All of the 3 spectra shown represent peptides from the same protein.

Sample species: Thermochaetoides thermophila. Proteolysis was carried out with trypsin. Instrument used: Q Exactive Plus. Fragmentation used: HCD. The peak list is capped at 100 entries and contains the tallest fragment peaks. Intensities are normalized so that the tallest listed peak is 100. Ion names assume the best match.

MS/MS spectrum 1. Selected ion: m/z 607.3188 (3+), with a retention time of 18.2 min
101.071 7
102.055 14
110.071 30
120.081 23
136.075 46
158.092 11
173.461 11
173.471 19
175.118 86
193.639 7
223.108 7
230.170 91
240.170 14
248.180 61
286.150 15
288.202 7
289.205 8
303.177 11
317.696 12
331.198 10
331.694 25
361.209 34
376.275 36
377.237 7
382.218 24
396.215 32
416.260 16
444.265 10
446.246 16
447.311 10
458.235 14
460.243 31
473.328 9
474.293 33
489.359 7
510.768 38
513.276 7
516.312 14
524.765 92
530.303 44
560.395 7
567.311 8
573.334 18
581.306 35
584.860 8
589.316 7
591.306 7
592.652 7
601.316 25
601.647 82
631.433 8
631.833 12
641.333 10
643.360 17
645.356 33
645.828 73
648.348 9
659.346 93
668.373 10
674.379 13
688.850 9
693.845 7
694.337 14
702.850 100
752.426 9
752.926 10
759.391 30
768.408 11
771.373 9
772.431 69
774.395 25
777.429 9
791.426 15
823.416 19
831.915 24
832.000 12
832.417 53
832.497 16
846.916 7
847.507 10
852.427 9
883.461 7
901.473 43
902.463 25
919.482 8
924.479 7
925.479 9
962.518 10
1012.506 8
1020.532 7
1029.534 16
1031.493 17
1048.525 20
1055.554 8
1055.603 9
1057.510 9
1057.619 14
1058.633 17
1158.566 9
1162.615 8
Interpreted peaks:
m/z 175.12: y(1)
m/z 303.18: y(2)
m/z 416.26: y(3)
m/z 530.30: y(4)
m/z 659.35: y(5)
m/z 772.43: y(6)
m/z 901.47: y(7)
m/z 1029.53: y(8)
m/z 1158.57: y(9)
m/z 193.64: b(1)^2+
m/z 331.69: b(3)^2+
m/z 791.43: b(4)
m/z 396.22: b(4)^2+
m/z 919.48: b(5)
m/z 460.24: b(5)^2+
m/z 1048.53: b(6)
m/z 524.77: b(6)^2+
m/z 581.31: b(7)^2+
m/z 645.83: b(8)^2+
m/z 702.85: b(9)^2+
m/z 759.39: b(10)^2+
m/z 823.42: b(11)^2+
m/z 158.09: y(1)-NH3
m/z 286.15: y(2)-NH3
m/z 513.28: y(4)-NH3
m/z 641.33: y(5)-H2O
m/z 883.46: y(7)-H2O
m/z 1012.51: y(8)-NH3
m/z 516.31: b(2)-NH3
m/z 645.36: b(3)-NH3
m/z 774.40: b(4)-NH3
m/z 902.46: b(5)-NH3
m/z 1031.49: b(6)-NH3
m/z 693.85: b(9)-H2O^2+
m/z 694.34: b(9)-NH3^2+
m/z 1020.53: a(6)
m/z 601.32: parent-H2O^3+
m/z 601.65: parent-NH3^3+
m/z 101.07: imm. Q
m/z 102.06: imm. E
m/z 120.08: imm. F
m/z 230.17: tag ion
Plausible peptides:
* (+229.16)-RFEEQEIENLQR (very high)

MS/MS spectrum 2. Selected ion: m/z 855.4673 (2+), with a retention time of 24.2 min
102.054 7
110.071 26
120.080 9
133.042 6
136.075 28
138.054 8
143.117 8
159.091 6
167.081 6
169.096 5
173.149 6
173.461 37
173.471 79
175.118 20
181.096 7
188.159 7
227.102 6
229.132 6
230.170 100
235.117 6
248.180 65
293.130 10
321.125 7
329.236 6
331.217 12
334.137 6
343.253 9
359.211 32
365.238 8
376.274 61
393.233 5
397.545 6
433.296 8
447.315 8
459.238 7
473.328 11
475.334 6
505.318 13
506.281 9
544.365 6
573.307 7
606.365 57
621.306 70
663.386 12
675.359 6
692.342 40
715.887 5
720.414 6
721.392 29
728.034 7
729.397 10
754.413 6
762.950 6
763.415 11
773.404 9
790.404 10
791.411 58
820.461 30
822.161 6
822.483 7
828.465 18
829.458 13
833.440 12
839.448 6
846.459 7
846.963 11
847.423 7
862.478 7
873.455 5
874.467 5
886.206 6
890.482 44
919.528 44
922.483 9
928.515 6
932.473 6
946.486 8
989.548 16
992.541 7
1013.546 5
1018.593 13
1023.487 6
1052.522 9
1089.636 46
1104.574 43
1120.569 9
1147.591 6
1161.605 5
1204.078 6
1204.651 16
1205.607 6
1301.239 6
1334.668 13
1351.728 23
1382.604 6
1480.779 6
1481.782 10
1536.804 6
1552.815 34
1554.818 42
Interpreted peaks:
m/z 376.27: y(1)
m/z 505.32: y(2)
m/z 606.37: y(3)
m/z 721.39: y(4)
m/z 820.46: y(5)
m/z 919.53: y(6)
m/z 1018.59: y(7)
m/z 1089.64: y(8)
m/z 1204.65: y(9)
m/z 1351.73: y(10)
m/z 359.21: b(1)
m/z 506.28: b(2)
m/z 621.31: b(3)
m/z 692.34: b(4)
m/z 791.41: b(5)
m/z 890.48: b(6)
m/z 989.55: b(7)
m/z 1104.57: b(8)
m/z 1334.67: b(10)
m/z 773.40: b(5)-H2O
m/z 331.22: a(1)
m/z 763.42: a(5)
m/z 846.46: parent-H2O^2+
m/z 846.96: parent-NH3^2+
m/z 334.14: internal FDA
m/z 102.05: imm. E
m/z 120.08: imm. F
m/z 230.17: tag ion
Plausible peptides:
* (+229.16)-EFDAVVVDTEK(+229.16) (very high)

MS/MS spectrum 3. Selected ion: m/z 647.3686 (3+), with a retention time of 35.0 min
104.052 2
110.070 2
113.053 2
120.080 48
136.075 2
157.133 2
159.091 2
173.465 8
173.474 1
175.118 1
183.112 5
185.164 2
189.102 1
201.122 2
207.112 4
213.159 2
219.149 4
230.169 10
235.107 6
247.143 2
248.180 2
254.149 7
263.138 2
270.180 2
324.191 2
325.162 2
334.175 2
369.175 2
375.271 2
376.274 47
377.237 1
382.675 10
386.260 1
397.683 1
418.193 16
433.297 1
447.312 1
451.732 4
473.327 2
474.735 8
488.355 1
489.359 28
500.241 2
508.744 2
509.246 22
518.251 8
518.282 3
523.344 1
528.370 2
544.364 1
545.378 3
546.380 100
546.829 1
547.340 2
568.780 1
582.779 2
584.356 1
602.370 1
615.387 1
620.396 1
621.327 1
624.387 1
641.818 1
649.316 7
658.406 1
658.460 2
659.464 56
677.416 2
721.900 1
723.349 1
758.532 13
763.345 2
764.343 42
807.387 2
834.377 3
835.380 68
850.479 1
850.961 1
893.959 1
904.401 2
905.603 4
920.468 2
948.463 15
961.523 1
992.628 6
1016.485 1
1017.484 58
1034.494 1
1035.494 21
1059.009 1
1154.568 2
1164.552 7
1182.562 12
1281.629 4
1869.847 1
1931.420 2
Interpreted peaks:
m/z 376.27: y(1)
m/z 489.36: y(2)
m/z 546.38: y(3)
m/z 659.46: y(4)
m/z 758.53: y(5)
m/z 905.60: y(6)
m/z 992.63: y(7)
m/z 649.32: b(4)
m/z 764.34: b(5)
m/z 835.38: b(6)
m/z 948.46: b(7)
m/z 1035.49: b(8)
m/z 1182.56: b(9)
m/z 1281.63: b(10)
m/z 528.37: y(3)-H2O
m/z 1017.48: b(8)-H2O
m/z 1164.55: b(9)-H2O
m/z 807.39: a(6)
m/z 920.47: a(7)
m/z 1154.57: a(9)
m/z 183.11: internal IS-H2O
m/z 185.16: internal VL-CO
m/z 201.12: internal IS
m/z 207.11: internal SF-CO
m/z 213.16: internal VL
m/z 219.15: internal FV-CO
m/z 235.11: internal SF
m/z 247.14: internal FV
m/z 270.18: internal VLG
m/z 334.18: internal SFV
m/z 104.05: imm. M
m/z 120.08: imm. F
m/z 230.17: tag ion
Plausible peptides:
* (+229.16)-SNSMDAISFVLGIK(+229.16) (very high)

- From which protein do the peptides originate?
  Structural maintenance of chromosomes protein (CTHT_0066330, G0SGH3, Chaetomium thermophilum).

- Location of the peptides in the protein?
  SNSMDAISFVLGIK (40-53), EFDAVVVDTEK (578-588), RFEEQEIENLQR (702-713).

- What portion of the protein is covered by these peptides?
  The covered part amounts to 37 of 1264 residues (3%).